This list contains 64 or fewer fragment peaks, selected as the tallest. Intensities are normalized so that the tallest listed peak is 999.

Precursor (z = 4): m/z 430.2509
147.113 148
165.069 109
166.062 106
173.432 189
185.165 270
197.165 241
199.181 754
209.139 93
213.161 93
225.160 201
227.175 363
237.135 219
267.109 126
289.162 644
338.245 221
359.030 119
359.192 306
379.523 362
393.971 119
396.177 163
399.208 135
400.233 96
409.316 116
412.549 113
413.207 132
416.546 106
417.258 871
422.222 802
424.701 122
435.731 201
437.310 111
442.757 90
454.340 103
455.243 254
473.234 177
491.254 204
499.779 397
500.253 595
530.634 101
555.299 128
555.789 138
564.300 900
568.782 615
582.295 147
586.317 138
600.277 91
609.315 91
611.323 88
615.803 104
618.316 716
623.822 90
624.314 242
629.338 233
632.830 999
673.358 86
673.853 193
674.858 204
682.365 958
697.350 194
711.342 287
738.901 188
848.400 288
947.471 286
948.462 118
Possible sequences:
  KLIVHENVRPDNRK: 0.99
Theoretical neutral mass: 1716.9747 Da
Error: -0.1 ppm
Explained intensity: 56%
Cleavages seen: 10 of 13
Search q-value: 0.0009
Identified fragments: 147.113: y1 +K, 417.258: y3 +NR, 629.338: y5 +PD, 442.757: y7^2 +VR, 499.779: y8^2 +N, 564.300: y9^2 +E, 632.830: y10^2 +H, 422.222: y10^3, 682.365: y11^2 +V, 455.243: y11^3, 738.901: y12^2 +I, 530.634: y13^3 +L, 454.340: b4, 400.233: y3-NH3, 611.323: y5-H2O, 555.299: y9-H2O^2, 555.789: y9-NH3^2, 623.822: y10-H2O^2, 624.314: y10-NH3^2, 673.358: y11-H2O^2, 673.853: y11-NH3^2, 225.160: b2-NH3, 338.245: b3-NH3, 437.310: b4-NH3, 185.165: internal IV-CO, 199.181: internal LI-CO, 209.139: internal VH-CO, 213.161: internal IV, 227.175: internal LI, 237.135: internal VH, 267.109: internal HE

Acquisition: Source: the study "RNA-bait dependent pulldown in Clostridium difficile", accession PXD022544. The analysed material came from Clostridioides difficile 630. Peptides were produced with trypsin as the protease. These are HCD spectra acquired on Orbitrap Fusion.